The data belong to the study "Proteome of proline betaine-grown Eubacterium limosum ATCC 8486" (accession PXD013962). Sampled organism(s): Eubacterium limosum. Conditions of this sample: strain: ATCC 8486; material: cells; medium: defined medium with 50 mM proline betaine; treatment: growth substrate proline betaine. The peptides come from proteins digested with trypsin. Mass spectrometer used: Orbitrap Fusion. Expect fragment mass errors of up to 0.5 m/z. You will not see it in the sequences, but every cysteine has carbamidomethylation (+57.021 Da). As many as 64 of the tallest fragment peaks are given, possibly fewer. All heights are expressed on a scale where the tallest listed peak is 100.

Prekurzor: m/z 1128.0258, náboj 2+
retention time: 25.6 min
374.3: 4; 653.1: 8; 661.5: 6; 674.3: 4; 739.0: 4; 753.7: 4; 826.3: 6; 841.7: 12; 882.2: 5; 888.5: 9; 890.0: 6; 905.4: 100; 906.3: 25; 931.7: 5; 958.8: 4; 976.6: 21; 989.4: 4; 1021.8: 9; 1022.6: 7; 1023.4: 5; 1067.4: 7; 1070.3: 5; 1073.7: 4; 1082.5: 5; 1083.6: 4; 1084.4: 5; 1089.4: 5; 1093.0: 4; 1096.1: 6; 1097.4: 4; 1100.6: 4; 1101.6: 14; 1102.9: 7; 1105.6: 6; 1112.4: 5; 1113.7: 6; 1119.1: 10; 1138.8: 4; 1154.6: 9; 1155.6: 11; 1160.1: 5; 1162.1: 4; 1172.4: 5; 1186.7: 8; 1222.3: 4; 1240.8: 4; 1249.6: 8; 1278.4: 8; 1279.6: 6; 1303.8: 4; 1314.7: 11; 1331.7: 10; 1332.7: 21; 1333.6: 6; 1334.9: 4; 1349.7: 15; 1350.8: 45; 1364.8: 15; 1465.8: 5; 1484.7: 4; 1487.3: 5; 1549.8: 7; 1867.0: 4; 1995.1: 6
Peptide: VISAASCTTN[Deamidated]CLAPM[Oxidation]ADTLNK [98%]
Error: +4.0 ppm; Matched intensity: 50%; Bond coverage: 8 of 20; Source protein: Glyceraldehyde-3-phosphate dehydrogenase (gap, A0AAC9QQJ1); Position in protein: 147-167; Measured neutral mass: 2254.037 Da
Peak assignments:
- y3, 374.3
- y8, 905.4
- y9, 976.6
- y11, 1249.6
- y12, 1364.8
- y13, 1465.8
- y19²⁺, 1021.8
- b13, 1350.8
- b19, 1995.1
- y8-NH3, 888.5
- y14-NH3, 1549.8
- y17-H2O, 1867.0
- b10-NH3, 989.4
- b13-H2O, 1332.7
- p-H2O²⁺, 1119.1
- y8 M+1, 906.3